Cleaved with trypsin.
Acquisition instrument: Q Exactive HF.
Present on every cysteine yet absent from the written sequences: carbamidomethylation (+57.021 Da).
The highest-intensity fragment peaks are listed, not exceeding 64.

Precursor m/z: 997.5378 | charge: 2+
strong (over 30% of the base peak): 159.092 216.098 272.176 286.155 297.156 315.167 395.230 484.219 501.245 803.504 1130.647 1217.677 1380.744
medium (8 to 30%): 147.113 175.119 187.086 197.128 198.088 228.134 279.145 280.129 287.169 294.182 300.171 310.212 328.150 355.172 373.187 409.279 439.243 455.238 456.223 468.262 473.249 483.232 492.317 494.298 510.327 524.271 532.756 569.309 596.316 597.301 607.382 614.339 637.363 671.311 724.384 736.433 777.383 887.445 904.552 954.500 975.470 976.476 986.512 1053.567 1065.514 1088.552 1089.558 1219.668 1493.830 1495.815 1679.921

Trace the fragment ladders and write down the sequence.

At charge 2+, a precursor m/z of 997.5378 gives a neutral mass of 1993.061 Da.

y ions, from the C-terminus, starting at water plus a proton (19.018):
y1 147.113: +128.095 = K
y2 294.182: +147.069 = F
y3 395.230: +101.048 = T
y4 494.298: +99.068 = V
y5 607.382: +113.084 = L/I
y7 803.504: +196.122 = a gap that may be P + V (this step gives no order)
y8 904.552: +101.048 = T
y10 1130.647: +226.095 = a gap that may be E + P (this step gives no order)
y11 1217.677: +87.030 = S
y12 1380.744: +163.067 = Y
y13 1493.830: +113.086 = L/I
y14 1679.921: +186.091 = W
What is left from the last y ion to MH+: 314.15 = a gap that may be Q + W (this step gives no order)

The b ladder begins at 1.007 (a proton) and is read from the N-terminus:
b2 216.098: +215.091 = a gap that may be N + T, or Q + S (this step gives no order)
b3 315.167: +99.069 = V
b4 501.245: +186.078 = W

Combined: <215.091>VWLYS<226.095>T<196.122>LVTFK. These steps give only the mass of each gap. Any L could be I.

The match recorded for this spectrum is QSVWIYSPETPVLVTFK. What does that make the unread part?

Gap 215.091 -> QS (215.091)
Gap 226.095 -> PE (226.095)
Gap 196.122 -> PV (196.121)
Calculated mass 1993.056 Da; observed 1993.061 Da.

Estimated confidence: 0.99
Peak labels:
y1	147.11
W immonium	159.09
int. PV	197.13
b2-H2O	198.09
b2	216.10
int. WI-CO	272.18
int. VW	286.16
a3	287.17
y2	294.18
b3-H2O	297.16
int. WI	300.17
int. PVL	310.21
b3	315.17
int. PET	328.15
int. SVW	373.19
y3	395.23
int. PVLV	409.28
a4	473.25
b4-H2O	483.23
b4-NH3	484.22
y4	494.30
b4	501.25
int. PVLVT	510.33
int. PETPV	524.27
b5-H2O	596.32
b5-NH3	597.30
y5	607.38
y7	803.50
y8	904.55
y10	1130.65
y11	1217.68
y12	1380.74
y13	1493.83
y14	1679.92